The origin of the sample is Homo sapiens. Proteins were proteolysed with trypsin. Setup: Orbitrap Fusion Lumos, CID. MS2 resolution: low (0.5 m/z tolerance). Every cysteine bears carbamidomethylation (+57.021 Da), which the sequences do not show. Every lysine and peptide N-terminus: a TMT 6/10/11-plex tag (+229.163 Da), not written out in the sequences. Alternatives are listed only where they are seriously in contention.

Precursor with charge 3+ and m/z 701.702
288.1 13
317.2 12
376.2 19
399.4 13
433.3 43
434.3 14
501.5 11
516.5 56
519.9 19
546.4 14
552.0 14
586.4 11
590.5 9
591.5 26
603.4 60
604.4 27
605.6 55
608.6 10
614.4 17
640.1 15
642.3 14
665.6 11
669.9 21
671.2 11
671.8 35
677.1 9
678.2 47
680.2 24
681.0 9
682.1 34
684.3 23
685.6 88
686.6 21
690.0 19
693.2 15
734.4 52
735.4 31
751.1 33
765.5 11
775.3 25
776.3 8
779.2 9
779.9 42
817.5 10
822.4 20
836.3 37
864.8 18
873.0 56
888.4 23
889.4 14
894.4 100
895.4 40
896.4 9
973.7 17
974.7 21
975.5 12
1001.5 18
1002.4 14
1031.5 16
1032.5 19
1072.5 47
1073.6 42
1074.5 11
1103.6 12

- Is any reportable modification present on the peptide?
  Nope.

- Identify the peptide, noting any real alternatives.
  SPGSGCILAHCMGLGK (confidence 0.99)

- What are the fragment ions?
  376.2 y1; 433.3 y2; 546.4 y3; 603.4 y4; 734.4 y5; 894.4 y6; 1031.5 y7; 552.0 y8 2+; 608.6 y9 2+; 317.2 b1; 775.3 b6; 888.4 b7; 1001.5 b8; 501.5 b8 2+; 1072.5 b9; 605.6 b10 2+; 685.6 b11 2+; 751.1 b12 2+; 779.9 b13 2+; 836.3 b14 2+; 434.3 y2 isotope; 604.4 y4 isotope; 735.4 y5 isotope; 776.3 b6 isotope; 889.4 b7 isotope; 895.4 y6 isotope; 1002.4 b8 isotope

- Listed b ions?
  b1, b6, b7, b8, b9, b10, b11, b12, b13 and b14.

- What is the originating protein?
  Transcriptional regulator ATRX (ATRX, P46100), residues 1585 to 1600.

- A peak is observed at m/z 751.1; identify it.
  The ion at m/z 751.1 is b12 2+, corresponding to the first 12 residues (SPGSGCILAHCM), charge 2+.